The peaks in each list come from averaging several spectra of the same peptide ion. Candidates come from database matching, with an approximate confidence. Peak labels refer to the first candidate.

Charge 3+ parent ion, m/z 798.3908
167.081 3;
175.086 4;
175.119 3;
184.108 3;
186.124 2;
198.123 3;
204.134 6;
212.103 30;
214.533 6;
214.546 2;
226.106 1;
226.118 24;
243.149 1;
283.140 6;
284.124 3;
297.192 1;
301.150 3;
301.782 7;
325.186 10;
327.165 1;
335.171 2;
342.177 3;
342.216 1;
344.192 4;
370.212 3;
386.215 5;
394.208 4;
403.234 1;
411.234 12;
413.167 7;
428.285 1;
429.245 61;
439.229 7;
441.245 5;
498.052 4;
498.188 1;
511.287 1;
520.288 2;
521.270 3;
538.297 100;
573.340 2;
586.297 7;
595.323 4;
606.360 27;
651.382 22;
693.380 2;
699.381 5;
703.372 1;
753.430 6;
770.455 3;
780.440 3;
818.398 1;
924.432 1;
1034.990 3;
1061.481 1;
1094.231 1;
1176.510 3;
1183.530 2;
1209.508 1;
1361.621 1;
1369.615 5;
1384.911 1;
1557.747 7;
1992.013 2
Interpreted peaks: 175.119 (y(1)) | 184.108 (a(2)) | 212.103 (b(2)) | 297.192 (a(3)) | 325.186 (b(3)) | 344.192 (y(3)-NH3) | 703.372 (y(6)) | 818.398 (y(7)) | 1034.990 (y(19)++) | 1061.481 (y(9)) | 1176.510 (y(10)) | 1361.621 (y(12)) | 1557.747 (y(14))
Best candidate: PNLPADEVPVGKDENDNVEVSR, probability 0.90
Modifications: none; Elemental formula: C100H161N29O39; Monoisotopic mass: 2392.1506 Da; Share of listed intensity explained: 15%; Backbone bonds with an ion: 9 of 21; Species: Escherichia coli

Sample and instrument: The sample analysed here came from Escherichia coli. Fragmentation type: HCD.